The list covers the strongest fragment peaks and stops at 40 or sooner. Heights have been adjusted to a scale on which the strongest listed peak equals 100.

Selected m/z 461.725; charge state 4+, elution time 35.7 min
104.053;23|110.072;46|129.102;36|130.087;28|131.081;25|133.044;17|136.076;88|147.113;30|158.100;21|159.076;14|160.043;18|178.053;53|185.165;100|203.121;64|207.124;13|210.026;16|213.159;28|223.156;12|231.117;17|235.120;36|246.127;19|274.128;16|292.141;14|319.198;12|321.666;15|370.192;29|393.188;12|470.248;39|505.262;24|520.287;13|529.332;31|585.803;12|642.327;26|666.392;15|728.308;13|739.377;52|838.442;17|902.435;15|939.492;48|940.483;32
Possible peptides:
1) TGPHIYC(+57.02)IYPHGSVDK - highly likely
Chemical formula: C83H122N22O24S; Calculated monoisotopic mass: 1842.8723 Da; Matched intensity: 42%; Cleavages seen: 7 of 15; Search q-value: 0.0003; Measured neutral mass: 1842.871 Da
Marked peaks: imm(Y) (136.08); y7 (739.38); imm(H) (110.07); y1-H2O (129.10); y1 (147.11); y7^2+ (370.19); y1-NH3 (130.09); y6 (642.33); a2 (131.08); y5 (505.26); imm(C(cam)) (133.04); y8 (902.44); y6^2+ (321.67); internal GPH (292.14); b2 (159.08); b4 (393.19)

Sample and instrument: Digestion: trypsin. Mass spectrometer: Q Exactive. Fragmentation method: HCD.